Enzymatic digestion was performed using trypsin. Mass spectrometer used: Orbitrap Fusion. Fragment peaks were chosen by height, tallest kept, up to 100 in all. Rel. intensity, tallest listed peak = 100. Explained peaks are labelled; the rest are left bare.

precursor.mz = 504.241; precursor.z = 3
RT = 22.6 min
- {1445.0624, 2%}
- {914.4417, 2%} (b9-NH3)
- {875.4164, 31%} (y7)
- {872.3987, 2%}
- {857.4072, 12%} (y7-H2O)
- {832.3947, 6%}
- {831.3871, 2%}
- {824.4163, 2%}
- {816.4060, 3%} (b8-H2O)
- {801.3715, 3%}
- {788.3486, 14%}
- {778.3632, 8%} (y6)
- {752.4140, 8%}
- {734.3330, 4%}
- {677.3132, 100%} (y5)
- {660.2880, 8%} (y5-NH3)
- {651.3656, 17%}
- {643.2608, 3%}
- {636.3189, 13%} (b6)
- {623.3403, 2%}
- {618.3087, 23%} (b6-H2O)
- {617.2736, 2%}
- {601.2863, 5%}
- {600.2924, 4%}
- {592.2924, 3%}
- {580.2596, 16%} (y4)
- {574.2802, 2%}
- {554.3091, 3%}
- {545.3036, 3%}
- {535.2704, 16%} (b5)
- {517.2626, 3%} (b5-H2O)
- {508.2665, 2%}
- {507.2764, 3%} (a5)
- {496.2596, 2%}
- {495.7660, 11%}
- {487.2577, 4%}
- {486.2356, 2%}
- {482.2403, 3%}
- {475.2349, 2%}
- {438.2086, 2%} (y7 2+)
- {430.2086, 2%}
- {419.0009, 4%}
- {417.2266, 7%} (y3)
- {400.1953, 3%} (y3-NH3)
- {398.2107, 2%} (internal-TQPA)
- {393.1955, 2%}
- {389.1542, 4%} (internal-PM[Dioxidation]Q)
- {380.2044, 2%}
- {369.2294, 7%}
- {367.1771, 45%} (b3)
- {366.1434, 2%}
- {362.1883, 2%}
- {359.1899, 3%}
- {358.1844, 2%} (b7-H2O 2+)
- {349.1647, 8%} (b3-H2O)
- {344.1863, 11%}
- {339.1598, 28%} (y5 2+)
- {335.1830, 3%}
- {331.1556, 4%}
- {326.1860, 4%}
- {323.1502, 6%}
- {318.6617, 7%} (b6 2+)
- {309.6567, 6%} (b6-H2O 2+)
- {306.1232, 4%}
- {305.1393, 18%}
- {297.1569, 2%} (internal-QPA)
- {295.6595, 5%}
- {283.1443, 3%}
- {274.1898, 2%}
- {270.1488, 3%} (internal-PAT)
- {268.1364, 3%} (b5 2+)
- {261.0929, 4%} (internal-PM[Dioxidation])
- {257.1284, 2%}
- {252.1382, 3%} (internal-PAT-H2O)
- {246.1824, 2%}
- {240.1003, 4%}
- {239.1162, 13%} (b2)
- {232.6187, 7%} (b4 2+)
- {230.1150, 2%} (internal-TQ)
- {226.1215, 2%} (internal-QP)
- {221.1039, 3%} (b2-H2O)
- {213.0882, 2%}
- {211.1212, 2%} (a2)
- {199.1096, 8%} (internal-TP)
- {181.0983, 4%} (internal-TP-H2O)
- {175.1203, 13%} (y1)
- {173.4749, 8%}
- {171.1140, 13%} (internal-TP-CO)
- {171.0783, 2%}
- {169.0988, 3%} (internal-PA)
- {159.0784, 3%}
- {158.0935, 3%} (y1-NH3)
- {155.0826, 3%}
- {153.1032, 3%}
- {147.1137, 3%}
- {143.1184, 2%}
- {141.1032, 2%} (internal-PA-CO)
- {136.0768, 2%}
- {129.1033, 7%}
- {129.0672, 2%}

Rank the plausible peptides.
HTQPATPTPM[Dioxidation]QNR
Estimated confidence: 90%